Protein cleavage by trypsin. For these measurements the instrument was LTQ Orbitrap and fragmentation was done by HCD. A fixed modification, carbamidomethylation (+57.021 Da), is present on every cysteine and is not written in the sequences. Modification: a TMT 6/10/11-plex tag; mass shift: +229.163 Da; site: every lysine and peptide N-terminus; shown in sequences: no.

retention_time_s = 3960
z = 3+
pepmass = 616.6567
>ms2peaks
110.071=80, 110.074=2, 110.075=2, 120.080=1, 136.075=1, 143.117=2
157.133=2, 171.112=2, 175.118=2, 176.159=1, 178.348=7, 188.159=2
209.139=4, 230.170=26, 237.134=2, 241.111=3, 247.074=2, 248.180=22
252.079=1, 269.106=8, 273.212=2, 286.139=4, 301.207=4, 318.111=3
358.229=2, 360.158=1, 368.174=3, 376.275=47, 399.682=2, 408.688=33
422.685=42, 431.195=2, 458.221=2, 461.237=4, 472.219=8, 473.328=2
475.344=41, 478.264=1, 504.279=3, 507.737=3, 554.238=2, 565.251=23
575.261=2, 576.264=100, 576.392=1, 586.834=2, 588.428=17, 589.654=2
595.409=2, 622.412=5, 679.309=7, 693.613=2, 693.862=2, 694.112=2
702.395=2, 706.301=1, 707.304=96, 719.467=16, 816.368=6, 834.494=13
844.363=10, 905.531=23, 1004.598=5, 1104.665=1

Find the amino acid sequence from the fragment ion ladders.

The precursor has m/z 616.6567 and charge 3+, which gives a neutral mass of 1846.948 Da.

y series (read from the C-terminus; start 19.018, water plus a proton):
y1 376.275: +357.257 = K(+229.16)
y2 475.344: +99.069 = V
y3 588.428: +113.084 = L/I
y4 719.467: +131.039 = M
y5 834.494: +115.027 = D
y6 905.531: +71.037 = A
y7 1004.598: +99.067 = V
MH+ minus the last y ion: 843.36 = residues left unassigned

Reading from the N-terminal end, the b series starts at a proton (1.007):
b1 301.207: +300.200 = A with the terminal +229.16
b2 461.237: +160.030 = C(+57.02)
b3 576.264: +115.027 = D
b4 707.304: +131.040 = M
b5 844.363: +137.059 = H

The match is ACDMHVADMLVK (calculated mass 1846.951 Da). The masses do not tell L from I, so that choice is not read from the ladders.

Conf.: 0.99
Interpreted peaks: 110.071 -> Imm-H; 143.117 -> int VA-CO; 171.112 -> int VA; 209.139 -> int HV-CO; 230.170 -> cleaved tag; 237.134 -> int HV; 241.111 -> int MH-CO; 247.074 -> int DM; 269.106 -> int MH; 273.212 -> a1; 286.139 -> int VAD; 301.207 -> b1; 318.111 -> int ADM; 360.158 -> int DML; 368.174 -> int MHV; 376.275 -> y1; 422.685 -> b5++; 431.195 -> int ADML; 461.237 -> b2; 472.219 -> b6++; 475.344 -> y2; 507.737 -> b7++; 565.251 -> b8++; 576.264 -> b3; 588.428 -> y3; 679.309 -> a4; 707.304 -> b4; 719.467 -> y4; 816.368 -> a5; 834.494 -> y5; 844.363 -> b5; 905.531 -> y6; 1004.598 -> y7